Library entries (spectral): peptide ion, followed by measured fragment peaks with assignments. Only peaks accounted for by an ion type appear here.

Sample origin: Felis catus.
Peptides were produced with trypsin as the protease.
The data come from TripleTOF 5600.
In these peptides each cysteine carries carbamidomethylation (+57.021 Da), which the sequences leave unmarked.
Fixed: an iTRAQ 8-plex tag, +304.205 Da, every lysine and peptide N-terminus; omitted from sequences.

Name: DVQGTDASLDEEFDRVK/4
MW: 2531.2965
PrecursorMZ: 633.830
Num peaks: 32
101.0711 4 Q immonium
131.0807 2 internal-GT-CO
141.0639 4 internal-GT-H2O
159.0750 4 internal-GT
173.1276 7 internal-SL-CO
187.0692 2 internal-DA
201.1236 3 internal-SL
245.0768 3 internal-DE
256.0927 7 internal-GTD-H2O
274.1025 4 internal-GTD
305.2105 8 intact tag
374.1208 4 internal-DEE
420.2385 100 b1
451.3142 14 y1
491.3071 6 a2
519.3110 23 b2
550.3850 2 y2
647.3640 21 b3
704.3799 5 b4
706.4943 3 y3
903.4393 4 b6-NH3
920.4711 4 b6
943.4771 2 y14^2
968.5737 3 y5
1061.5145 2 b8-NH3
1097.6362 3 y6
1226.6659 4 y7
1341.7065 11 y8
1454.7753 5 y9
1541.7986 3 y10
1612.8563 4 y11
1709.8483 3 y12-H2O
Confidence: 99%